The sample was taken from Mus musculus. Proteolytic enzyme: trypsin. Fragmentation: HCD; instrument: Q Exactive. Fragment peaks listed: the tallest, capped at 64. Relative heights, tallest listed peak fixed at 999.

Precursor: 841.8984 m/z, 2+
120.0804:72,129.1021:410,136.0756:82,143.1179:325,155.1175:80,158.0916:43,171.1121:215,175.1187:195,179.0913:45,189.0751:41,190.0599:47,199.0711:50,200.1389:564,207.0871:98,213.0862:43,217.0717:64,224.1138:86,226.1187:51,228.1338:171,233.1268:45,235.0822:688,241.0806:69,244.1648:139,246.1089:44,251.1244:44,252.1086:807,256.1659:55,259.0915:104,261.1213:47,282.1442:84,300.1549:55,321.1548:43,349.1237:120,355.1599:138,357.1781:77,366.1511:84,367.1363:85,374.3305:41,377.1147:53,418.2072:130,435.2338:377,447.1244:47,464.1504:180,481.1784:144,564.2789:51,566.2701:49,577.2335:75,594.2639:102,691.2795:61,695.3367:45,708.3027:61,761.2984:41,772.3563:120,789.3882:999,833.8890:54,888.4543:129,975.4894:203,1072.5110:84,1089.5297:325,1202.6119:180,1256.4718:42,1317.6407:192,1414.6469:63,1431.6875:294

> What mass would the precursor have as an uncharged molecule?
With 1.00728 as the proton mass, (m/z − 1.00728) × 2 = 1681.782 Da.

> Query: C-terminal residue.
The residue is arginine (R).

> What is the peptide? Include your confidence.
NHNDLNSVPQEPYR
Certainty: 0.99
Alternatives: none

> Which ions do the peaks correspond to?
136.0756 → immonium Y
158.0916 → y1-NH3
175.1187 → y1
200.1389 → int(LN-CO)
224.1138 → a2
226.1187 → int(PQ)
228.1338 → int(LN)
233.1268 → int(PY-CO)
235.0822 → b2-NH3
252.1086 → b2
261.1213 → int(PY)
321.1548 → y2-NH3
349.1237 → b3-NH3
355.1599 → int(PQE)
366.1511 → b3
367.1363 → int(HND)
418.2072 → y3-NH3
435.2338 → y3
464.1504 → b4-NH3
481.1784 → b4
564.2789 → y4
566.2701 → a5
577.2335 → b5-NH3
594.2639 → b5
691.2795 → b6-NH3
708.3027 → b6
772.3563 → y6-NH3
789.3882 → y6
888.4543 → y7
975.4894 → y8
1072.5110 → y9-NH3
1089.5297 → y9
1202.6119 → y10
1317.6407 → y11
1414.6469 → y12-NH3
1431.6875 → y12